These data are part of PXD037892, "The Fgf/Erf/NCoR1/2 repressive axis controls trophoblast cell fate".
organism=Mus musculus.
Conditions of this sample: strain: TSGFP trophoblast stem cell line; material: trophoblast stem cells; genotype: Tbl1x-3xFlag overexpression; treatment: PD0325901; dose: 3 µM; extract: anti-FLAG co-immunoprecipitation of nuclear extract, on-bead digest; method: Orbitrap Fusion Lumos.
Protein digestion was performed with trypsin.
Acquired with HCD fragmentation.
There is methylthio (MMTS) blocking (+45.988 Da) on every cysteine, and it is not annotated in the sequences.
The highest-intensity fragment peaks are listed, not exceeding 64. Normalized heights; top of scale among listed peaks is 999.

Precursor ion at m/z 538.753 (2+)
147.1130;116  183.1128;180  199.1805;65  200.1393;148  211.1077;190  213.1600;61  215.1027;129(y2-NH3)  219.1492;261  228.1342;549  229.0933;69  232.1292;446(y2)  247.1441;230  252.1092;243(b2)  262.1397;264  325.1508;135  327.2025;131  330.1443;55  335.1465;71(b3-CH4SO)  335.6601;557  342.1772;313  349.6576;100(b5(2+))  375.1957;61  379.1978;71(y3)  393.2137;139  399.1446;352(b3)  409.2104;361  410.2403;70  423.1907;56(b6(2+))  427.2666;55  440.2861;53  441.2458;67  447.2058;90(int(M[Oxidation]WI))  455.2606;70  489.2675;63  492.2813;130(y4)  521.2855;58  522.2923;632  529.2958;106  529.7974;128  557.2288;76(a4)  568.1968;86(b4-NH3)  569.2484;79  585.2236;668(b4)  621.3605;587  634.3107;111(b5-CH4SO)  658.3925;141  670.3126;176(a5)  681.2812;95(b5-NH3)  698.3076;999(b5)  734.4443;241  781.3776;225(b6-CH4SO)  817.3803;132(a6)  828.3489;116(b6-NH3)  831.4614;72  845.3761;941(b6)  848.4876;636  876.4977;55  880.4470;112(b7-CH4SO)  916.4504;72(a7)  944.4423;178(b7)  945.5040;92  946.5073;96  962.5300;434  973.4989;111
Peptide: NHM[Oxidation]WIFVN (0.99)
Modified residues: oxidation on M3; Elemental formula: C50H69N13O12S; Theoretical neutral mass: 1075.4909 Da; Intensity explained: 42%; Backbone bonds with an ion: 6 of 7; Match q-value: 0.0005; Taxon: Mus musculus; Precursor neutral mass: 1075.491 Da; Termini: one end was not made by the enzyme; Order not shown by the fragments: N1-H2